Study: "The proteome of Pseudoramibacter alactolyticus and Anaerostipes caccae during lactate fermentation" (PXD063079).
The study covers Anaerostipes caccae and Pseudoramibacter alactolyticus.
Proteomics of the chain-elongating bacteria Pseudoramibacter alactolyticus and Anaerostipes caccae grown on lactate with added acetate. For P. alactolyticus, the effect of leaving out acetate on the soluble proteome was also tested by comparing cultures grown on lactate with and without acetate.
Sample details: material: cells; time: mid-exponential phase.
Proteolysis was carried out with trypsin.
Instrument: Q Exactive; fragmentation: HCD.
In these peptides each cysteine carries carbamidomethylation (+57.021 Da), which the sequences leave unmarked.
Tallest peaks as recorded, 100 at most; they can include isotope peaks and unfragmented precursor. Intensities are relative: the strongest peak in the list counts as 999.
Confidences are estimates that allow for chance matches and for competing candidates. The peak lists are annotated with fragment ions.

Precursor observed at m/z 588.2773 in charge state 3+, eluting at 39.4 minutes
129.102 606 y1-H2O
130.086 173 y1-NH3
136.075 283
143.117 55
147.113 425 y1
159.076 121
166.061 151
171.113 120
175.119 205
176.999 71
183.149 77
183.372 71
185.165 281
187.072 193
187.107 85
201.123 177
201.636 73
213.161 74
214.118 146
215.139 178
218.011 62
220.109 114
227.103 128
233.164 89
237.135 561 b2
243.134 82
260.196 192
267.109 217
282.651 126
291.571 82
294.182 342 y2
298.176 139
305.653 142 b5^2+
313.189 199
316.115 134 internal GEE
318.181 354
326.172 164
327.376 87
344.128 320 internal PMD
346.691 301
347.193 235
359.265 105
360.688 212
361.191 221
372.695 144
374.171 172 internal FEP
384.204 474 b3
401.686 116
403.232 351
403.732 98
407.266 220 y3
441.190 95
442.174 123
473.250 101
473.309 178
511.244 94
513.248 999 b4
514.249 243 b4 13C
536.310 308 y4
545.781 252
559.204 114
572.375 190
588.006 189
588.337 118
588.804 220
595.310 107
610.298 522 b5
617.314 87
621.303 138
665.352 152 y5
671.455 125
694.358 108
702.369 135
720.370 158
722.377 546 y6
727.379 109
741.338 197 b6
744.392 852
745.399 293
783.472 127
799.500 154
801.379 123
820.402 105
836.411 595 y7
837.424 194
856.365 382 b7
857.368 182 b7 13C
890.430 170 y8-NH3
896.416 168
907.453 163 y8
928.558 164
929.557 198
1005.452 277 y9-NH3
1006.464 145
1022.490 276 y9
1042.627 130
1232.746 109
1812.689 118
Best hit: VHFEPMDANGEELFK (very high, 99%)
Formula: C79H115N19O25S; Calculated mass: 1761.8032 Da; Mass error: +3.9 ppm; Intensity explained: 42%; Bond coverage: 13 of 14; Protein match: Elongation factor G (fusA, B0MHE9); Location: 506-520; Taxon: Anaerostipes caccae; Precursor neutral mass: 1761.810 Da